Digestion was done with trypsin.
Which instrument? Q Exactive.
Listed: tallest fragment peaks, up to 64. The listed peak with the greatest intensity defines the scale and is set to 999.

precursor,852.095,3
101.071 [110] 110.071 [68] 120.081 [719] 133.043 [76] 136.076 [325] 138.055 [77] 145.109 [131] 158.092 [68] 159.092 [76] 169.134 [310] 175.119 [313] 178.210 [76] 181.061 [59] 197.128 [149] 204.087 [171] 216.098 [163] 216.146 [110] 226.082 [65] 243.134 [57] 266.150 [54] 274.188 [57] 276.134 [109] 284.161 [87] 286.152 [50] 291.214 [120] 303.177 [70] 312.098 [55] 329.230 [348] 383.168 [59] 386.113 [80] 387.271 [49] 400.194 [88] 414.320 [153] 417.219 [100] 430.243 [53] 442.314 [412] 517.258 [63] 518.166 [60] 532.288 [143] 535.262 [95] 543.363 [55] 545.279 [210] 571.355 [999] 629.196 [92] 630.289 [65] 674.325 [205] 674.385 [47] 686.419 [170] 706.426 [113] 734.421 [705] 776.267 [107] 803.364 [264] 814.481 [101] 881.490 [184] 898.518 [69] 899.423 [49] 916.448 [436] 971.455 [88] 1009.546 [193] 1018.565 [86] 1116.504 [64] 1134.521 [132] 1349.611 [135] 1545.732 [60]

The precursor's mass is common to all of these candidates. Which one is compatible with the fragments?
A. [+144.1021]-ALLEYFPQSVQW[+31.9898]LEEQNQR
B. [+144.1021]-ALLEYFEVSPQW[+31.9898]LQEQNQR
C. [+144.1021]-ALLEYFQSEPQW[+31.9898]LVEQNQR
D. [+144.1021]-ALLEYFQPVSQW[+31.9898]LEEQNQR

Best fit: D
b and y ion matches: 14 for A, 11 for B, 13 for C and 17 for D.

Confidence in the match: fairly high
Peak annotations: {"imm(Q)": 101.07, "imm(F)": 120.08, "imm(Y)": 136.08, "whole tag": 145.11, "y_1-17": 158.09, "imm(W)": 159.09, "PV-28 internal": 169.13, "y_1": 175.12, "PV internal": 197.13, "SQ internal": 216.10, "b_1": 216.15, "LE internal": 243.13, "PVS-18 internal": 266.15, "FQ internal": 276.13, "PVS internal": 284.16, "y_2-17": 286.15, "y_2": 303.18, "b_2": 329.23, "y_3-17": 400.19, "a_3": 414.32, "y_3": 417.22, "b_3": 442.31, "a_4": 543.36, "y_4": 545.28, "b_4": 571.36, "PVSQW[+31.9898] internal": 630.29, "y_5": 674.33, "a_5": 706.43, "b_5": 734.42, "y_6": 803.36, "b_6": 881.49, "y_7-17": 899.42, "y_7": 916.45, "b_7": 1009.55, "y_8-18": 1116.50, "y_8": 1134.52, "y_10": 1349.61, "y_12": 1545.73}